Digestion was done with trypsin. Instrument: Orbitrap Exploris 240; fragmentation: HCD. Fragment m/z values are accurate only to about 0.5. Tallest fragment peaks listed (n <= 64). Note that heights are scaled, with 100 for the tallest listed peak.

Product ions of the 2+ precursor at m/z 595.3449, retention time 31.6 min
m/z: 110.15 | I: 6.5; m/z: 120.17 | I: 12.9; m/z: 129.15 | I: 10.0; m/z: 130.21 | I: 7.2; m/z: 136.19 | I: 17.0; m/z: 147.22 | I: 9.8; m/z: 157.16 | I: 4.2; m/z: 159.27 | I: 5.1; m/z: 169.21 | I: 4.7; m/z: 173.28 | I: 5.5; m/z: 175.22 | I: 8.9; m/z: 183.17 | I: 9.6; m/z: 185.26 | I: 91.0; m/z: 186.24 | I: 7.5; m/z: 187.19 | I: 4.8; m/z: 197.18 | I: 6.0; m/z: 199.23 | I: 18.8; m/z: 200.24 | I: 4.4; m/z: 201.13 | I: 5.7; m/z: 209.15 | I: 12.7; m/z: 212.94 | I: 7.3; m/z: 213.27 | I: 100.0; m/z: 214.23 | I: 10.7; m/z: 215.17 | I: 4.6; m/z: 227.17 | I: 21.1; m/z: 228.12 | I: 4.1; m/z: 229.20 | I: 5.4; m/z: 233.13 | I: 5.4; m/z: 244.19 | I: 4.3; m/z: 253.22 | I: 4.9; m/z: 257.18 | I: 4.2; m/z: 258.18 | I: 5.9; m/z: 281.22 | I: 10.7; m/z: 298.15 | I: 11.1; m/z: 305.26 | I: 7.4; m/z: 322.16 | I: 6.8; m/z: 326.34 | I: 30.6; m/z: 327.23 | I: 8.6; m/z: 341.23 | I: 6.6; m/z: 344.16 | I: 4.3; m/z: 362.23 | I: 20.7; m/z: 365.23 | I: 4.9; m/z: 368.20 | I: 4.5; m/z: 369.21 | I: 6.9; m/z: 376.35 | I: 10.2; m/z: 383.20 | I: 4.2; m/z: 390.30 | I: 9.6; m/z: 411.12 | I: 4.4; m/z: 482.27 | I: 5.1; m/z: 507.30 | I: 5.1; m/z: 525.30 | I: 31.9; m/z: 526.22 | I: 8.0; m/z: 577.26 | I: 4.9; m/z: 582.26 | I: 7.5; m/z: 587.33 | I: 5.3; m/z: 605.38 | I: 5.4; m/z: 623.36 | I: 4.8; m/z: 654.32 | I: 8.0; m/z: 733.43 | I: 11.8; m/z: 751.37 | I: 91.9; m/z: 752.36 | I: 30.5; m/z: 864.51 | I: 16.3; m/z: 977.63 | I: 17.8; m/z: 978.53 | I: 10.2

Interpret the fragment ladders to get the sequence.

The precursor ion at m/z 595.3449 carries charge 2+, so its neutral mass is 1188.675 Da.

y series, reading in from the C-terminus, initial value water plus a proton (19.018):
y1 147.22: +128.20 = K/Q
y3 305.26: +158.04 = a gap that could be A + S, or G + T
y4 362.23: +56.97 = G
y5 525.30: +163.07 = Y
y6 654.32: +129.02 = E
y7 751.37: +97.05 = P
y8 864.51: +113.14 = L/I
y9 977.63: +113.12 = L/I
Delta (MH+ - last y): 212.05 = a gap that could be D + P, or L/I + V

The b ladder begins at 1.007 (a proton) and is read from the N-terminus:
b2 213.27: +212.26 = a gap that could be D + P, or L/I + V
b3 326.34: +113.07 = L/I

Combined: (212.26 Da)LLPEYG(158.04 Da)(K/Q). These steps give only the mass of each gap. Each L may be isoleucine.

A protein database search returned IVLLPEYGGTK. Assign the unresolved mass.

Gap 212.26 -> IV (212.152)
Gap 158.04 -> GT (158.069)
Its calculated mass is 1188.675 Da, and the precursor gives 1188.675.

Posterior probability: 0.99
Annotation: 147.22 [y1], 305.26 [y3], 362.23 [y4], 525.30 [y5], 654.32 [y6], 751.37 [y7], 376.35 [y7(2+)], 864.51 [y8], 977.63 [y9], 213.27 [b2], 326.34 [b3], 129.15 [y1-H2O], 507.30 [y5-H2O], 733.43 [y7-H2O], 185.26 [a2], 136.19 [Y immonium], 526.22 [y5 isotope], 752.36 [y7 isotope], 978.53 [y9 isotope]